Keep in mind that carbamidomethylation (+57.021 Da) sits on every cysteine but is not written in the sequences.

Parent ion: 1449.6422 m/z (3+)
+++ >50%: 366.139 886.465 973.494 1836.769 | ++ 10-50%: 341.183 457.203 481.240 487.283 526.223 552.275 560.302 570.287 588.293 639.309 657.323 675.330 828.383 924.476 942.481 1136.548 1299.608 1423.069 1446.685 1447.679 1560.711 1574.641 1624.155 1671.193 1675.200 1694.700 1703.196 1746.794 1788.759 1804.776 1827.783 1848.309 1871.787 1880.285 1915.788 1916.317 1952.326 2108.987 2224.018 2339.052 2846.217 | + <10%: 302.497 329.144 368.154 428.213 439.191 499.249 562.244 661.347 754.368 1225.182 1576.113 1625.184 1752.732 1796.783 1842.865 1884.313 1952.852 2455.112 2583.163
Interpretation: GISTSAASPAVGTVGMDM(+15.99)DEDDDFSKWNFYYSPQSSPDKK (0.65); else GISTSAASPAVGTVGM(+15.99)DMDEDDDFSKWNFYYSPQSSPDKK (0.25)
Protein match: Apolipoprotein B-100 (APOB, P04114); Measured neutral mass: 4345.905 Da
Labelled peaks, taking the likeliest candidate: 341.183 = b4-H2O; 428.213 = b5-H2O; 487.283 = y4; 499.249 = b6-H2O; 560.302 = a7; 570.287 = b7-H2O; 588.293 = b7; 657.323 = b8-H2O; 661.347 = y6; 675.330 = b8; 754.368 = b9-H2O; 886.465 = y8; 924.476 = b11-H2O; 942.481 = b11; 973.494 = y9; 1136.548 = y10; 1299.608 = y11; 1423.069 = y23 2+; 1446.685 = y12; 1447.679 = y12 isotope; 1560.711 = y13; 1574.641 = y26 2+; 1624.155 = y27 2+; 1671.193 = y29-CH4SO 2+; 1694.700 = y29-NH3 2+; 1703.196 = y29 2+; 1746.794 = y14; 1752.732 = y30 2+; 1804.776 = y32-CH4SO 2+; 1827.783 = y32-H2O 2+; 1836.769 = y32 2+; 1871.787 = y33-NH3 2+; 1880.285 = y33 2+; 1915.788 = y34 2+; 2108.987 = y17; 2224.018 = y18; 2339.052 = y19

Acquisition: This sample is of Homo sapiens origin. Conditions of this sample: material: depleted plasma; treatment: adalimumab; clinical group: axial spondyloarthritis, responder. Proteins were proteolysed with trypsin. Measurements were performed with Q Exactive HF as the instrument.